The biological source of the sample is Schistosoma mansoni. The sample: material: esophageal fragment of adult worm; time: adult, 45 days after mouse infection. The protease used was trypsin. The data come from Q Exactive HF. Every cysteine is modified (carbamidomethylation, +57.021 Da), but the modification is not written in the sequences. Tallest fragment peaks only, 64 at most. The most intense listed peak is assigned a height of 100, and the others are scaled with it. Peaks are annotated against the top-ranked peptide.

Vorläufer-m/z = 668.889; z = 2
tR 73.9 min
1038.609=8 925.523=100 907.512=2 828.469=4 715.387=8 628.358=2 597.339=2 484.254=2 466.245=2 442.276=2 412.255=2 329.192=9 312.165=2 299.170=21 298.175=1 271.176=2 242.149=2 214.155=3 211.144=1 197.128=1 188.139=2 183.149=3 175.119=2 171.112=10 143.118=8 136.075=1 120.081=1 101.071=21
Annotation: [(175.119, "y1 +R"), (329.192, "y3 +PG"), (442.276, "y4 +I"), (628.358, "y5 +W"), (715.387, "y6 +S"), (828.469, "y7 +L"), (925.523, "y8 +P"), (1038.609, "y9 +I"), (171.112, "b2 +GL"), (299.170, "b3 +Q"), (412.255, "b4 +I"), (312.165, "y3-17"), (907.512, "y8-18"), (143.118, "a2"), (271.176, "a3"), (183.149, "internal IP-28"), (211.144, "internal IP"), (214.155, "internal LQ-28"), (242.149, "internal LQ"), (298.175, "internal PLS"), (484.254, "internal PLSW"), (597.339, "internal PLSWI"), (101.071, "imm Q")]
Plausible peptides:
#1 GLQIPLSWIPGR | 99%
Modifications: none
Calculated monoisotopic mass: 1335.7663 Da
Share of listed intensity explained: 97%
Bond coverage: 9 of 11
Taxon: Schistosoma mansoni
Observed mass: 1335.763 Da
Order not fixed by the main ion series: G1-L2, P10-G11